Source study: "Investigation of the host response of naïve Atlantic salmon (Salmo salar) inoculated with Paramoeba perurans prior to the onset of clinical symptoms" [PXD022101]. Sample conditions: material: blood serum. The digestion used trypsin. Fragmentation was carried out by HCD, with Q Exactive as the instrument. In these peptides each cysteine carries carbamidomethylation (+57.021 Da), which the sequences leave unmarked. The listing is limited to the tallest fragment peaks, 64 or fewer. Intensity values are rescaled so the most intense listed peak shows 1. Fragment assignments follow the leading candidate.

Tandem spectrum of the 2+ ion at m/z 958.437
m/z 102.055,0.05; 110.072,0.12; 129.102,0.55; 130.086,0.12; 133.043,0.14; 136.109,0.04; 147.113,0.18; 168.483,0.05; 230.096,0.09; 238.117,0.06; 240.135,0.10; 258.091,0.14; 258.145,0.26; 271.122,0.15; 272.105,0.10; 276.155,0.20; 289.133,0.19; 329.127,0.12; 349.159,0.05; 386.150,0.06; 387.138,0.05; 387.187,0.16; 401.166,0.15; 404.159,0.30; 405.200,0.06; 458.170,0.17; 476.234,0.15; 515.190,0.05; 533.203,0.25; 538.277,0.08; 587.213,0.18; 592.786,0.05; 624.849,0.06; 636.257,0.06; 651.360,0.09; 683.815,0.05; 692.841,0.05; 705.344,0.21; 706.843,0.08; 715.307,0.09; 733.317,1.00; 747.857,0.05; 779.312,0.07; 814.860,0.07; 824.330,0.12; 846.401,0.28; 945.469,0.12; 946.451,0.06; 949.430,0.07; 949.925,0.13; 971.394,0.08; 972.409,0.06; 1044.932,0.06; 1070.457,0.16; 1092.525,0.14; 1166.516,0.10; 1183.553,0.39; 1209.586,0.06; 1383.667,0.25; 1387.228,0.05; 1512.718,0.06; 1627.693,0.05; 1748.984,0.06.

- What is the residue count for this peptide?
  16 amino acid residues.

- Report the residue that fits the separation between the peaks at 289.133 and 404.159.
  The observed gap, 115.026, agrees with the residue mass of aspartate (D), 115.027.

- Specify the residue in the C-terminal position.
  That is lysine (K).

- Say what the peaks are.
  147.113: y1 | 276.155: y2 | 405.200: y3 | 476.234: y4 | 636.257: y5 | 733.317: y6 | 846.401: y7 | 945.469: y8 | 1092.525: y9 | 1383.667: y12 | 1512.718: y13 | 289.133: b2 | 404.159: b3 | 533.203: b4 | 824.330: b7 | 971.394: b8 | 1183.553: b10 | 129.102: y1-H2O | 130.086: y1-NH3 | 258.145: y2-H2O | 387.187: y3-H2O | 715.307: y6-H2O | 747.857: y13-H2O++ | 271.122: b2-H2O | 272.105: b2-NH3 | 386.150: b3-H2O | 515.190: b4-H2O | 1166.516: b10-NH3 | 133.043: a1 | 949.430: precursor-H2O++ | 949.925: precursor-NH3++ | 230.096: internal-PC-CO | 258.091: internal-PC | 329.127: internal-PCA | 458.170: internal-PCAE | 538.277: internal-PGHFV | 587.213: internal-PCAEE | 651.360: internal-PGHFVL | 102.055: imm. E | 110.072: imm. H

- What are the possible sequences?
  1. CKDEPGHFVLPCAEEK (secure, 99%)

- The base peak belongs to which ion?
  m/z 733.317 is y6: the last 6 residues (PCAEEK), charge 1+.